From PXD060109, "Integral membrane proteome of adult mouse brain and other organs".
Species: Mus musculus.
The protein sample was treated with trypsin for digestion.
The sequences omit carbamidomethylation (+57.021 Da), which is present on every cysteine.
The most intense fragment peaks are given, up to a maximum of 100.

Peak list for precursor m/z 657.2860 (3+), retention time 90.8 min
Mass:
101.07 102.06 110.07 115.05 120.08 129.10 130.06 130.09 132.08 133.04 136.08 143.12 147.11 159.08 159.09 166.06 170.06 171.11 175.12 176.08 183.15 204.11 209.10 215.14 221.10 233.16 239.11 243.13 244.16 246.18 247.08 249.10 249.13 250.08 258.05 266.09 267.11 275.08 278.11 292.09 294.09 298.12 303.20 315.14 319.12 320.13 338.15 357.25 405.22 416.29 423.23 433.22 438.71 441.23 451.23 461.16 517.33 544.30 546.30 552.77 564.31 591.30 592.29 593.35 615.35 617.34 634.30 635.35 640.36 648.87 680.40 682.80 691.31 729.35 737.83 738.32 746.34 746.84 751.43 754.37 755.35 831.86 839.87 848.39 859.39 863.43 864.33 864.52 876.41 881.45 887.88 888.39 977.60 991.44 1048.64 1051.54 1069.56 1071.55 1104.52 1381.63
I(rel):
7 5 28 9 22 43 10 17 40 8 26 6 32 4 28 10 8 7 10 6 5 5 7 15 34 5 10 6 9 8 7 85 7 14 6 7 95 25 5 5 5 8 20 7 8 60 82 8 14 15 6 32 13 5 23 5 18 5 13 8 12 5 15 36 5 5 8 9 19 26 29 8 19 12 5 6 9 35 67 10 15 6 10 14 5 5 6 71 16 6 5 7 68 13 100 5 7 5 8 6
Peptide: NCWQNYLDFHRCEK
Confidence: 0.99
Precursor error: +0.1 ppm
Explained intensity: 27%
Cleavages seen: 10 of 13
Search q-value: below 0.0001
Species: Mus musculus
Precursor neutral mass: 1968.836 Da
Order not fixed by the main ion series: N1-C2, R11-E13
Peak identities:
129.10 → y1-18
746.84 → y11-17(2+)
147.11 → y1
110.07 → Imm-H
159.09 → Imm-W
136.08 → Imm-Y
275.08 → b2
120.08 → Imm-F
691.31 → y10(2+)
130.09 → y1-17
876.41 → y6
592.29 → y4
755.35 → y11(2+)
848.39 → y12(2+)
438.71 → y6(2+)
991.44 → y7
729.35 → y5
839.87 → y12-17(2+)
746.34 → y11-18(2+)
682.80 → y10-17(2+)
634.30 → y9(2+)
552.77 → y8(2+)
1104.52 → y8
133.04 → Imm-C(cam)
101.07 → Imm-Q
247.08 → a2
258.05 → b2-17
1381.63 → y10
461.16 → b3
102.06 → Imm-E
859.39 → y6-17
Looks chimeric with: EHALLAYTLGVK (2+), giving y2 246.18, b2 267.11, y3 303.20, b3 338.15, y4 416.29, b4 451.23, y5 517.33, b5 564.31, b6 635.35, y6 680.40, y7 751.43, y8 864.52, y9 977.60, y10 1048.64